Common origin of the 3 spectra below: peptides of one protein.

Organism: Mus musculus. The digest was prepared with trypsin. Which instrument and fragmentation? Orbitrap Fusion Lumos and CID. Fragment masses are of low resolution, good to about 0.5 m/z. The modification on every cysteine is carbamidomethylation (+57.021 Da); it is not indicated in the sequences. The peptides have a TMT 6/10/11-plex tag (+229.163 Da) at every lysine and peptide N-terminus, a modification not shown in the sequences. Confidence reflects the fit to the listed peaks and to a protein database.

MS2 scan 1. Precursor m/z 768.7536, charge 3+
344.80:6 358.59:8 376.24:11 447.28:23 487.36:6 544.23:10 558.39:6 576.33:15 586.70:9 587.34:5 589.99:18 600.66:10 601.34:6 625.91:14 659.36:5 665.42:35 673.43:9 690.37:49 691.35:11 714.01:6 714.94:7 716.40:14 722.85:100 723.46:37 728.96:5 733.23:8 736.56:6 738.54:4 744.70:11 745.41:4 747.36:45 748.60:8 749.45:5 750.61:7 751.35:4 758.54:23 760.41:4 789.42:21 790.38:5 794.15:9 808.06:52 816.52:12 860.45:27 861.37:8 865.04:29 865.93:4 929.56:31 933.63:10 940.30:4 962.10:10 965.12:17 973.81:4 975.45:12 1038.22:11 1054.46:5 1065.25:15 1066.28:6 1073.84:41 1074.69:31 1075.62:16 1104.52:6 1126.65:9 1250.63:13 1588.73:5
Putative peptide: KEPCGGLEDAVNEAK (0.99)
Identified fragments:
- y1, 376.24
- y2, 447.28
- y3, 576.33
- y4, 690.37
- y5, 789.42
- y6, 860.45
- y7, 975.45
- y8, 1104.52
- y13, 1588.73
- b1, 587.34
- b2, 716.40
- b2 2+, 358.59
- b4 2+, 487.36
- b8 2+, 665.42
- b9 2+, 722.85
- b10 2+, 758.54
- b11 2+, 808.06
- b12 2+, 865.04
- b13 2+, 929.56
- b14 2+, 965.12
- y3-H2O, 558.39
- y4-NH3, 673.43
- b9-H2O 2+, 714.01
- y4 13C, 691.35
- y5 13C, 790.38
- y6 13C, 861.37

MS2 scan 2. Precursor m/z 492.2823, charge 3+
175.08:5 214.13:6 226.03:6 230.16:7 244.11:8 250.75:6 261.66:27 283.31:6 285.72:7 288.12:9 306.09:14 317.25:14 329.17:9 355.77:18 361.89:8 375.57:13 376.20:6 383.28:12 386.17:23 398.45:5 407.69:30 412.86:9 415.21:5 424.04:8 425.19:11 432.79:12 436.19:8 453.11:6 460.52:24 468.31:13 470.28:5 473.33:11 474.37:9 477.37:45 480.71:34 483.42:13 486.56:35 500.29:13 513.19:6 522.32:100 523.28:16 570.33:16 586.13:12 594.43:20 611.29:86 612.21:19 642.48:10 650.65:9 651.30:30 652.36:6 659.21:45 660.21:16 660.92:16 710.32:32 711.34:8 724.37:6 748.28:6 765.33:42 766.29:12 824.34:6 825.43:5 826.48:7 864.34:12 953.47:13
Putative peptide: VGPQVNEPHIR (0.99)
Identified fragments:
- y1, 175.08
- y2, 288.12
- y3, 425.19
- y4, 522.32
- y4 2+, 261.66
- y5, 651.30
- y6, 765.33
- y6 2+, 383.28
- y7, 864.34
- y7 2+, 432.79
- b1, 329.17
- b2, 386.17
- b4, 611.29
- b5, 710.32
- b5 2+, 355.77
- b6, 824.34
- b6 2+, 412.86
- b7, 953.47
- b7 2+, 477.37
- b9 2+, 594.43
- b10 2+, 650.65
- y5-H2O 2+, 317.25
- y6-NH3, 748.28
- b7-H2O 2+, 468.31
- precursor-H2O 3+, 486.56
- y4 13C, 523.28
- b4 13C, 612.21
- y5 13C, 652.36
- b5 13C, 711.34
- y6 13C, 766.29

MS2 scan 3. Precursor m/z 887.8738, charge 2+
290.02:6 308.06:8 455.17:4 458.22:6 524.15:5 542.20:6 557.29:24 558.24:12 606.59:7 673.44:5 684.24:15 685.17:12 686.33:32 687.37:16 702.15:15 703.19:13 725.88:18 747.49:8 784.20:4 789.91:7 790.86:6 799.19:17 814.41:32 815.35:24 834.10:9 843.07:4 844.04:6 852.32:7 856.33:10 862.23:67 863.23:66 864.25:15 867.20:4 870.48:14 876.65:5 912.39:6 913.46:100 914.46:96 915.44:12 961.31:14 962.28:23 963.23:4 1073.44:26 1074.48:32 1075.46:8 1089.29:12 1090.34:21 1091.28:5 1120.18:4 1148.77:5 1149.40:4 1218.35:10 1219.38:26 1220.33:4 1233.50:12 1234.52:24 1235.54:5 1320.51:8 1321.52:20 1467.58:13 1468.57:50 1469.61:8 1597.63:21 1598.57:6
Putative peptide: NNVEQVCCSFEC (0.99)
Identified fragments:
- y2, 308.06
- y3, 455.17
- y4, 542.20
- y5, 702.15
- y6, 862.23
- y7, 961.31
- y8, 1089.29
- y9, 1218.35
- b2, 458.22
- b3, 557.29
- b4, 686.33
- b5, 814.41
- b6, 913.46
- b7, 1073.44
- b8, 1233.50
- b9, 1320.51
- b10, 1467.58
- y2-H2O, 290.02
- y4-H2O, 524.15
- y5-H2O, 684.24
- b3 13C, 558.24
- b4 13C, 687.37

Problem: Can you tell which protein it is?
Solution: Collagen alpha-1(VI) chain (Col6a1, Q04857).

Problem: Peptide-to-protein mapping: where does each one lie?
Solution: KEPCGGLEDAVNEAK (165-179), NNVEQVCCSFEC (240-251), VGPQVNEPHIR (971-981).

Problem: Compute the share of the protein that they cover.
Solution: Sequence coverage is 4% (38 of 1025 residues).